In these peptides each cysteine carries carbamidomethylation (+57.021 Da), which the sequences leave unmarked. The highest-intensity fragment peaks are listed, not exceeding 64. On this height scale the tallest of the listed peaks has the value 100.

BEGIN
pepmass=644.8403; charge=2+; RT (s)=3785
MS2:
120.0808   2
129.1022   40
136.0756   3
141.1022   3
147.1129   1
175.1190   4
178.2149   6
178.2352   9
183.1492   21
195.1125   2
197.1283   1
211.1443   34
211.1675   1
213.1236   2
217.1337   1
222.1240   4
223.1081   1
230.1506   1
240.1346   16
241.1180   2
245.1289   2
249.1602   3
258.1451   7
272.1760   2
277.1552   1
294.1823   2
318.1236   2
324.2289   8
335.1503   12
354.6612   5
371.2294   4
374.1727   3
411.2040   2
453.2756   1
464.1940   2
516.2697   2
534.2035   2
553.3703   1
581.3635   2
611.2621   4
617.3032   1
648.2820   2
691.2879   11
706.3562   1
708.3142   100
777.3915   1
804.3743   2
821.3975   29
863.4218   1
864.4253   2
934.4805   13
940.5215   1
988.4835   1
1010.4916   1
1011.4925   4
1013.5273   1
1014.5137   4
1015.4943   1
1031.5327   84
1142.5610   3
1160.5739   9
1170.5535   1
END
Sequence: KEPLLPFECR (99%)
Modifications: only the fixed ones; Bond coverage: 9 of 9; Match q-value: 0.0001
Interpreted peaks:
708.3142	y5
1031.5327	y8
211.1443	internal PL
821.3975	y6
183.1492	internal PL-CO
240.1346	b2-H2O
934.4805	y7
335.1503	y2
691.2879	y5-NH3
1160.5739	y9
324.2289	internal PLL
258.1451	b2
354.6612	y5(2+)
611.2621	y4
175.1190	y1
1014.5137	y8-NH3
374.1727	internal PFE
1142.5610	y9-H2O
804.3743	y6-NH3
534.2035	internal PFEC
411.2040	y6(2+)
241.1180	b2-NH3
318.1236	y2-NH3
516.2697	y8(2+)
120.0808	imm. F
245.1289	internal PF
464.1940	y3
581.3635	b5
217.1337	internal PF-CO
553.3703	a5
1013.5273	y8-H2O
230.1506	a2

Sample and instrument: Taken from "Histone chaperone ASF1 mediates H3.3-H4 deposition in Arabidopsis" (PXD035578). organism=Arabidopsis thaliana. Conditions of this sample: strain: Col-0; method: IP-MS, 140 min gradient, Orbitrap. For digestion, trypsin was used. The method of fragmentation was HCD.